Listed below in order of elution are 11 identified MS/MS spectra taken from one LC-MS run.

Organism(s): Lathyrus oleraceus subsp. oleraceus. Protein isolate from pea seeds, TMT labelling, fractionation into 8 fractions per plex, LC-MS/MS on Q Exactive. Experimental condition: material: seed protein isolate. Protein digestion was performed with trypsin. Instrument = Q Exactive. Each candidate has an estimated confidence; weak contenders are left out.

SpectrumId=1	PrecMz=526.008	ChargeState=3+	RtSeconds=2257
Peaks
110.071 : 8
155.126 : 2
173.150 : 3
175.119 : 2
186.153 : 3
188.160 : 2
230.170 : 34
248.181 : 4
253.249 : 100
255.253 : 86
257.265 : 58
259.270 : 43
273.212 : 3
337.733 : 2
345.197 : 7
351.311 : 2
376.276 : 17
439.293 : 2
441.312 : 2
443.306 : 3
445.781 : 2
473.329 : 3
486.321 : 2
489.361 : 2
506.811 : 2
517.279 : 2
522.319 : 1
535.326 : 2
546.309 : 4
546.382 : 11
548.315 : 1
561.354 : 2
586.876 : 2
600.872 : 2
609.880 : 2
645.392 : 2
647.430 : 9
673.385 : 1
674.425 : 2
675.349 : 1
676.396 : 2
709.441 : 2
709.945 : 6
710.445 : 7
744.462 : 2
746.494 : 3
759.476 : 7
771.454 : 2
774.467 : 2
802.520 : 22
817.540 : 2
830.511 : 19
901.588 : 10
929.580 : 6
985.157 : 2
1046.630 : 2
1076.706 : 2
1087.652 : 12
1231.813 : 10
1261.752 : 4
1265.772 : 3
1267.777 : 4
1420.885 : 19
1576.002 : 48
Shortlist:
1. [+229.1629]-DK[+229.1629]GAVTGIK[+229.1629]: 0.99
Peak assignments:
376.28: y1
489.36: y2
546.38: y3
647.43: y4
746.49: y5
817.54: y6
1231.81: y8
345.20: b1
759.48: b3
830.51: b4
929.58: b5
1087.65: b7
600.87: b8 2+
506.81: b6-H2O 2+
535.33: b7-H2O 2+
802.52: a4
901.59: a5
1576.00: prec
230.17: whole tag

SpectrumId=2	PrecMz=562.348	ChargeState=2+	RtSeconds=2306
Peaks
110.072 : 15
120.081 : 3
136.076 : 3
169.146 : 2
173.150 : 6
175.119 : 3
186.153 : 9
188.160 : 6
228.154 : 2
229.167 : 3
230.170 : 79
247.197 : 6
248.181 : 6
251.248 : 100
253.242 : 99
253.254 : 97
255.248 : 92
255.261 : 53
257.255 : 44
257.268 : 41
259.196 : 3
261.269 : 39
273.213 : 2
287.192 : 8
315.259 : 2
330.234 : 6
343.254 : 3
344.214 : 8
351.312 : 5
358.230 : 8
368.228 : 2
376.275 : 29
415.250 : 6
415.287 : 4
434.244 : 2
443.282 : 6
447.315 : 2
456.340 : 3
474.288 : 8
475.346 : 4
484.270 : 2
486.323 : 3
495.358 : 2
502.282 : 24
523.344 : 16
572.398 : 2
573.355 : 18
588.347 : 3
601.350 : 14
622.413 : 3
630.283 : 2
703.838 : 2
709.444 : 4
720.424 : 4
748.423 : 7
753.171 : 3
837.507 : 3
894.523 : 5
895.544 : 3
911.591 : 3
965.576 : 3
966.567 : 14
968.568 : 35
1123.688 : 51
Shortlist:
1. [+229.1629]-GAGSVFK[+229.1629]: 0.90
Peak assignments:
376.28: y1
523.34: y2
622.41: y3
709.44: y4
837.51: y6
287.19: b1
358.23: b2
415.25: b3
502.28: b4
601.35: b5
748.42: b6
484.27: b4-H2O
259.20: a1
330.23: a2
474.29: a4
573.36: a5
720.42: a6
1123.69: prec
120.08: F immonium
230.17: whole tag

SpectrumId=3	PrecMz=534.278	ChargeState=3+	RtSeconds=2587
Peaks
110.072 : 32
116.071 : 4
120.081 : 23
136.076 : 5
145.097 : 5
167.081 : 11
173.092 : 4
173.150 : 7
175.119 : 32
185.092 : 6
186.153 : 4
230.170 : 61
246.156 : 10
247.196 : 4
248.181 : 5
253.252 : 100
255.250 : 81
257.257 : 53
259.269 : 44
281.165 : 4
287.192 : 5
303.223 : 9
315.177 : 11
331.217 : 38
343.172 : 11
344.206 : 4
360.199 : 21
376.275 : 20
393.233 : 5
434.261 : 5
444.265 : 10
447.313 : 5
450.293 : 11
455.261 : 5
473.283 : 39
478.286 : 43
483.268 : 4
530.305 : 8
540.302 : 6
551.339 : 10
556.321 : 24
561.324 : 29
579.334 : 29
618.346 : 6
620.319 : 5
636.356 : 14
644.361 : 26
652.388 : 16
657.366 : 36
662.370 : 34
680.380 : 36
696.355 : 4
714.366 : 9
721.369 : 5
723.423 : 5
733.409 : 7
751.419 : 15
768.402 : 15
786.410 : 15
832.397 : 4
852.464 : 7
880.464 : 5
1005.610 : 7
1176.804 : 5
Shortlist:
1. [+229.1629]-TFTTAETM[+15.9949]LNAR: 0.99
Peak assignments:
175.12: y1
246.16: y2
360.20: y3
473.28: y4
620.32: y5
721.37: y6
331.22: b1
478.29: b2
579.33: b3
680.38: b4
751.42: b5
880.46: b6
343.17: y3-NH3
556.32: y5-CH4SO
657.37: y6-CH4SO
786.41: y7-CH4SO
832.40: y7-H2O
561.32: b3-H2O
662.37: b4-H2O
733.41: b5-H2O
303.22: a1
450.29: a2
551.34: a3
652.39: a4
723.42: a5
852.46: a6
120.08: F immonium
230.17: whole tag

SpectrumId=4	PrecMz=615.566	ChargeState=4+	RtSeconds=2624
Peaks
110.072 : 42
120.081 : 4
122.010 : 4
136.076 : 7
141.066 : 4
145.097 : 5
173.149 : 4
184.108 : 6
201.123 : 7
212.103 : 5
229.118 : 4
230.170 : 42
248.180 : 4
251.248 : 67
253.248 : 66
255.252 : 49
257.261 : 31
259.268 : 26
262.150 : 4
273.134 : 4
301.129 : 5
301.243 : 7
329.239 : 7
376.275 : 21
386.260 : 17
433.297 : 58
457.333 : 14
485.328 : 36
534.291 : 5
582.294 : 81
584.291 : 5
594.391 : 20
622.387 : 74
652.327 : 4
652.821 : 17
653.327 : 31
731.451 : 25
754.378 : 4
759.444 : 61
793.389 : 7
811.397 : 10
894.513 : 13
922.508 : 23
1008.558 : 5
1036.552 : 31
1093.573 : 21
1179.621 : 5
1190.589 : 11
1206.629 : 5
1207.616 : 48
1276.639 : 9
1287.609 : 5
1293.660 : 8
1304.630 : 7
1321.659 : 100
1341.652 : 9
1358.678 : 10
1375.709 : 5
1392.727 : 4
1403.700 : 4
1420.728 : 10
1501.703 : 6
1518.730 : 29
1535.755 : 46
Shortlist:
1. [+229.1629]-VGVHHYNGNNVDLGTAC[+45.9877]GK[+229.1629]: 0.90
Peak assignments:
376.28: y1
433.30: y2
582.29: y3
653.33: y4
754.38: y5
811.40: y6
329.24: b1
386.26: b2
485.33: b3
622.39: b4
759.44: b5
922.51: b6
1036.55: b7
1093.57: b8
1207.62: b9
1321.66: b10
1420.73: b11
1535.76: b12
793.39: y6-H2O
1190.59: b9-NH3
1304.63: b10-NH3
652.33: b10-H2O 2+
652.82: b10-NH3 2+
1403.70: b11-NH3
1518.73: b12-NH3
301.24: a1
457.33: a3
594.39: a4
731.45: a5
894.51: a6
1008.56: a7
1179.62: a9
1293.66: a10
1392.73: a11
201.12: int. DL-CO
229.12: int. DL
273.13: int. HY-CO
301.13: int. HY
110.07: H immonium
136.08: Y immonium
230.17: whole tag

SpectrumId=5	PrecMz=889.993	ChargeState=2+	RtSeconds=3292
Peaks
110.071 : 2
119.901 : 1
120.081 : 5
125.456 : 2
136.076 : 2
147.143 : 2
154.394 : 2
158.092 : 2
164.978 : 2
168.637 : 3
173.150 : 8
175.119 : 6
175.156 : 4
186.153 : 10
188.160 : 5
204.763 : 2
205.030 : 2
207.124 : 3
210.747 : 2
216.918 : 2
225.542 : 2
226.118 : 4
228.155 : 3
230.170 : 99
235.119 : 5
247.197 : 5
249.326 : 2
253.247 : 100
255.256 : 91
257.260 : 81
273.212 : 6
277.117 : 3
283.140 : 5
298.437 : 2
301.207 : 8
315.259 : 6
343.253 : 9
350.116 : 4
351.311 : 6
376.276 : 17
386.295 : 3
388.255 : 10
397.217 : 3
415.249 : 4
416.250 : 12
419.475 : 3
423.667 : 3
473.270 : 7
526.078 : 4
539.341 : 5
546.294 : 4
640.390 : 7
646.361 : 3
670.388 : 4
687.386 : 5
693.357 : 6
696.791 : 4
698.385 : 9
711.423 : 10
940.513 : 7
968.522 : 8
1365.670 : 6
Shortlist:
1. [+229.1629]-WGPQLEQATYK[+229.1629]: 0.90
Peak assignments:
376.28: y1
539.34: y2
640.39: y3
711.42: y4
968.52: y6
416.25: b1
473.27: b2
698.39: b4
940.51: b6
388.26: a1
670.39: a4
136.08: Y immonium
230.17: whole tag

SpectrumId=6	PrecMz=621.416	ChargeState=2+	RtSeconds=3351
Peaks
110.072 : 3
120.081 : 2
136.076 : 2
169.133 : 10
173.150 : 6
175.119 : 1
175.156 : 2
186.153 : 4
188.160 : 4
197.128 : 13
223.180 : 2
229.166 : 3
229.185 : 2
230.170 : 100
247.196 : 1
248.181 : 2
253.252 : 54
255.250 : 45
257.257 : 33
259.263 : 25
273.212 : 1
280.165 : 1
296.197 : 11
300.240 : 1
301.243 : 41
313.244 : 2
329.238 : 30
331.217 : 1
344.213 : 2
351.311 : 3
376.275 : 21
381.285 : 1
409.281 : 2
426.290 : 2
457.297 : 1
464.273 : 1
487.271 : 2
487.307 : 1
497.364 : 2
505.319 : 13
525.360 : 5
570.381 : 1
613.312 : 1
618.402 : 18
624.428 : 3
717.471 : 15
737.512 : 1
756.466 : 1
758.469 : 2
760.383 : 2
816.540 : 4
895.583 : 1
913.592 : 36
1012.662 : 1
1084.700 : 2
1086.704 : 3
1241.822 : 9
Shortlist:
1. [+229.1629]-VPVVLEK[+229.1629]: 0.99
Peak assignments:
376.28: y1
505.32: y2
618.40: y3
717.47: y4
816.54: y5
913.59: y6
457.30: y6 2+
329.24: b1
426.29: b2
525.36: b3
624.43: b4
737.51: b5
487.31: y2-H2O
895.58: y6-H2O
301.24: a1
497.36: a3
1241.82: prec
296.20: int. PVV
409.28: int. PVVL
230.17: whole tag

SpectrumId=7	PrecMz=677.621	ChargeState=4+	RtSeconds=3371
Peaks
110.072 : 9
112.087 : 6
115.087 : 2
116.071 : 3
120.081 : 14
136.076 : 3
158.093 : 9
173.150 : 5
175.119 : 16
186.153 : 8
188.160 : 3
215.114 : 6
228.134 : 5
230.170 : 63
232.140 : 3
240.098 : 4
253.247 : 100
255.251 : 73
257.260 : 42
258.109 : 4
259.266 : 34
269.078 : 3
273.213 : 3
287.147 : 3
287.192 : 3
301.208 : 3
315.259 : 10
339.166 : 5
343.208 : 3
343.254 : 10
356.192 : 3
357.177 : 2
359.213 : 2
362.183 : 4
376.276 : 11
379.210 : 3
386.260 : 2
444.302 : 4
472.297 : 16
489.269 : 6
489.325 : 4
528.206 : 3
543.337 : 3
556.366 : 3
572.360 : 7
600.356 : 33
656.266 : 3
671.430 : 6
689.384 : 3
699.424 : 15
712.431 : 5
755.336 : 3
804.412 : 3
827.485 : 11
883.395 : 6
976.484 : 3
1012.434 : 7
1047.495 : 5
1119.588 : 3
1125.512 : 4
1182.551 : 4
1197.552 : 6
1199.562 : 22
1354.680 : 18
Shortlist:
1. [+229.1629]-AMGLSDQDIVALSGGHTIGAAHK[+229.1629]: 0.90
Peak assignments:
376.28: y1
712.43: y5
301.21: b1
489.27: b3
689.38: b5
804.41: b6
1047.50: b8
273.21: a1
110.07: H immonium
230.17: whole tag

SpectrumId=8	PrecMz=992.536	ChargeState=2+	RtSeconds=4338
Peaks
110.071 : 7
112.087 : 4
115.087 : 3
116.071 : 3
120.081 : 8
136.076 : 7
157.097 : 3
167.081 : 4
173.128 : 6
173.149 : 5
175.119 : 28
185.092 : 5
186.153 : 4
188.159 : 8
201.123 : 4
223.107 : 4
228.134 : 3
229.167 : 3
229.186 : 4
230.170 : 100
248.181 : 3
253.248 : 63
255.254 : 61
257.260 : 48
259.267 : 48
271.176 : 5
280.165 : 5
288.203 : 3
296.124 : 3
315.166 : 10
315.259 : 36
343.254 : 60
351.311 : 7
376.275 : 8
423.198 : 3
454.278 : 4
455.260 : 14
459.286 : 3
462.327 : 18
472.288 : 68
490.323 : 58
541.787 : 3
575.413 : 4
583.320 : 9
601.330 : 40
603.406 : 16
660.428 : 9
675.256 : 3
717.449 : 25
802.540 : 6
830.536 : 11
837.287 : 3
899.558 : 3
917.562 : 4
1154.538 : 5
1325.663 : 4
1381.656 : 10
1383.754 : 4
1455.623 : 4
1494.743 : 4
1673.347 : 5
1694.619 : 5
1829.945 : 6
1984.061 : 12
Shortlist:
1. [+229.1629]-LFIGGISYSTDEPSLR: 0.99
Peak assignments:
175.12: y1
288.20: y2
472.29: y4
601.33: y5
1154.54: y10
1381.66: y13
1494.74: y14
343.25: b1
490.32: b2
603.41: b3
660.43: b4
717.45: b5
830.54: b6
917.56: b7
271.18: y2-NH3
454.28: y4-H2O
455.26: y4-NH3
583.32: y5-H2O
899.56: b7-H2O
315.26: a1
462.33: a2
575.41: a3
802.54: a6
1984.06: prec
157.10: int. PS-CO
167.08: int. PS-H2O
173.13: int. IS-CO
185.09: int. PS
201.12: int. IS
228.13: int. IGG
315.17: int. GGIS
112.09: R-NH3 immonium
120.08: F immonium
136.08: Y immonium
230.17: whole tag

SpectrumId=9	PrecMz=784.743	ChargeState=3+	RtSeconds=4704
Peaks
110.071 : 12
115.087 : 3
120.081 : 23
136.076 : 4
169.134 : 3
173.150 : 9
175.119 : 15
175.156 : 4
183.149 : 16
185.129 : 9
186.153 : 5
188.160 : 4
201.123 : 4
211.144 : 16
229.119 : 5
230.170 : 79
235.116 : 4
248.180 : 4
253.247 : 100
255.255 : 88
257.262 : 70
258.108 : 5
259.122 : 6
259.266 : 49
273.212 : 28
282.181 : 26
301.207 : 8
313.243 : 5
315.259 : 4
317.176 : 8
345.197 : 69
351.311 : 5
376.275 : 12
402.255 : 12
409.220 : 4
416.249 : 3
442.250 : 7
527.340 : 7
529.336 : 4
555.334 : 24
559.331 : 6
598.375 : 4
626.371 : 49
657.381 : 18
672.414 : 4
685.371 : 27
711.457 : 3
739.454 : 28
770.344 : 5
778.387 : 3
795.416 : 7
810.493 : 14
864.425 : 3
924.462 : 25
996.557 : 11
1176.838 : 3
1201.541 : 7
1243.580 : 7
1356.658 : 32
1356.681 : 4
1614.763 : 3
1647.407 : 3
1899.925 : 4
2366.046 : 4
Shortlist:
1. [+229.1629]-DPLALAADLGFDENC[+45.9877]K[+229.1629]R: 0.90
Peak assignments:
175.12: y1
795.42: y4
924.46: y5
1243.58: y8
1356.66: y9
345.20: b1
442.25: b2
555.33: b3
626.37: b4
739.45: b5
810.49: b6
996.56: b8
778.39: y4-NH3
527.34: a3
598.38: a4
711.46: a5
258.11: int. AAD
282.18: int. PLA
120.08: F immonium
230.17: whole tag

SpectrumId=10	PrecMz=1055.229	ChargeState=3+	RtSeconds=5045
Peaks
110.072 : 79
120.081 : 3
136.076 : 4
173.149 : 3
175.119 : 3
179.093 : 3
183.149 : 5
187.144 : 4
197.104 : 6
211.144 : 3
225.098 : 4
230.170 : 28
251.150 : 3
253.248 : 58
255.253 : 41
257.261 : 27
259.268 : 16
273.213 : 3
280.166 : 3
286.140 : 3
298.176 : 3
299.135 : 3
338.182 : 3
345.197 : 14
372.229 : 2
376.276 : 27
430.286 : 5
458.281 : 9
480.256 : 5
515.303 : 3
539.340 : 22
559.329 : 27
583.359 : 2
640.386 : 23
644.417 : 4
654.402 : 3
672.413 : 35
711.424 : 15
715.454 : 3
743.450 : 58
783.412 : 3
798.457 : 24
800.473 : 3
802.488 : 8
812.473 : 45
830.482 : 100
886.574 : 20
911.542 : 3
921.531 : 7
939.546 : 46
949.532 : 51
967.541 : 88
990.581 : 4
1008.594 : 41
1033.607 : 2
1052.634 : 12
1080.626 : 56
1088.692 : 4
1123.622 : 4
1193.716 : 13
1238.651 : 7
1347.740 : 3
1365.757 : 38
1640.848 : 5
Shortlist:
1. [+229.1629]-DITLASHLIGDMSGATIDDPLSATYK[+229.1629]: 0.99
Peak assignments:
376.28: y1
539.34: y2
640.39: y3
711.42: y4
798.46: y5
911.54: y6
1008.59: y7
1123.62: y8
1238.65: y9
345.20: b1
458.28: b2
559.33: b3
672.41: b4
743.45: b5
830.48: b6
967.54: b7
1080.63: b8
1193.72: b9
1365.76: b11
1640.85: b14
990.58: y7-H2O
654.40: b4-H2O
812.47: b6-H2O
949.53: b7-H2O
1347.74: b11-H2O
783.41: b13-H2O 2+
430.29: a2
644.42: a4
715.45: a5
802.49: a6
939.55: a7
1052.63: a8
183.15: int. PL-CO
197.10: int. SH-CO
211.14: int. PL
225.10: int. SH
251.15: int. HL
280.17: int. PLS-H2O
286.14: int. IGD
298.18: int. PLS
338.18: int. SHL
110.07: H immonium
136.08: Y immonium
230.17: whole tag

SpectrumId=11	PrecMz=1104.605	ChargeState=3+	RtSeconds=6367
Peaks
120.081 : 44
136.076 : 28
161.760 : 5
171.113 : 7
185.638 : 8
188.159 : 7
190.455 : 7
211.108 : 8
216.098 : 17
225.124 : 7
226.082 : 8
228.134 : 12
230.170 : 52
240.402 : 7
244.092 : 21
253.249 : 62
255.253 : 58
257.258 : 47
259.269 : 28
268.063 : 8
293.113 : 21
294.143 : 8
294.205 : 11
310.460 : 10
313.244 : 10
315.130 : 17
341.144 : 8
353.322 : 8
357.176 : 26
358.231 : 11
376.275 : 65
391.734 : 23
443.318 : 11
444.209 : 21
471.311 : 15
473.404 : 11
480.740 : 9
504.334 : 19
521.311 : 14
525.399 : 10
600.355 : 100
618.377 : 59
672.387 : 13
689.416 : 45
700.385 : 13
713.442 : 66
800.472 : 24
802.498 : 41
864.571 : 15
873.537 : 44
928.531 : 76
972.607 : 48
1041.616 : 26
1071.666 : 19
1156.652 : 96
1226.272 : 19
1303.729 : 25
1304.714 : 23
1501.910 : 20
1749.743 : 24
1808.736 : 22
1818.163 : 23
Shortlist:
1. [+229.1629]-AGLEISQIDFYEINEAFAVVALANQK[+229.1629]: 0.99
Peak assignments:
376.28: y1
504.33: y2
618.38: y3
689.42: y4
802.50: y5
873.54: y6
972.61: y7
1071.67: y8
358.23: b2
471.31: b3
600.36: b4
713.44: b5
800.47: b6
928.53: b7
1041.62: b8
1156.65: b9
672.39: y4-NH3
443.32: a3
171.11: int. GL
216.10: int. SQ
226.08: int. NE-H2O
228.13: int. IN
244.09: int. NE
293.11: int. YE
315.13: int. NEA
357.18: int. QID
444.21: int. SQID
120.08: F immonium
136.08: Y immonium
230.17: whole tag